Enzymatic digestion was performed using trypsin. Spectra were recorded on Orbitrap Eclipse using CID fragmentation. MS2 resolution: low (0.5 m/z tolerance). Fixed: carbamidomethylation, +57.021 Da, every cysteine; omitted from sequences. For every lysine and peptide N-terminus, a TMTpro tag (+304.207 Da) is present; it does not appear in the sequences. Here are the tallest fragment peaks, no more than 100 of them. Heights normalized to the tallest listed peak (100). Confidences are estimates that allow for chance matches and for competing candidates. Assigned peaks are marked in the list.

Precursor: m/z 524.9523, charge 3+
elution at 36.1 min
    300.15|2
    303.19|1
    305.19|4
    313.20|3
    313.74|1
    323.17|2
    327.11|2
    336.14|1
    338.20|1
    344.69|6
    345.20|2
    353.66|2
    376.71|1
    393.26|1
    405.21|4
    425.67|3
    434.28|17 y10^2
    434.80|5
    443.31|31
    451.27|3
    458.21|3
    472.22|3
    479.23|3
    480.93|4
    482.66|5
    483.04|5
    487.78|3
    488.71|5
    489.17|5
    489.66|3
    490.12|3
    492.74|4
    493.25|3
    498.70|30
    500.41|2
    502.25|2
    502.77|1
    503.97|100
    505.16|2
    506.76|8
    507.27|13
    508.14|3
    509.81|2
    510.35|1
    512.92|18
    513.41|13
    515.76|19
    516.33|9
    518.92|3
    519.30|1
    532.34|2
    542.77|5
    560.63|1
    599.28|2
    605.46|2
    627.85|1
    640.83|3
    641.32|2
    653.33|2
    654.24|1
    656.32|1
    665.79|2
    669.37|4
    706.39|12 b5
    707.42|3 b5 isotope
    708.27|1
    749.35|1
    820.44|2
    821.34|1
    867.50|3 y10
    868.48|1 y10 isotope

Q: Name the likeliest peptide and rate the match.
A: AAGTTPNGPAGAGAR
Certainty: highly likely, 95%

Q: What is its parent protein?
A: Hydrolase in cluster with formaldehyde/S-nitrosomycothiol reductase MscR (KY5_7791, A0A291QM78), residues 2 to 16.

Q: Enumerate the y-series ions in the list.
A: y10.

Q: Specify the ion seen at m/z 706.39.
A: Assignment for m/z 706.39: b5, i.e. the first 5 residues (AAGTT), charge 1+.

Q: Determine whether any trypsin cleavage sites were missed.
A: Zero missed sites.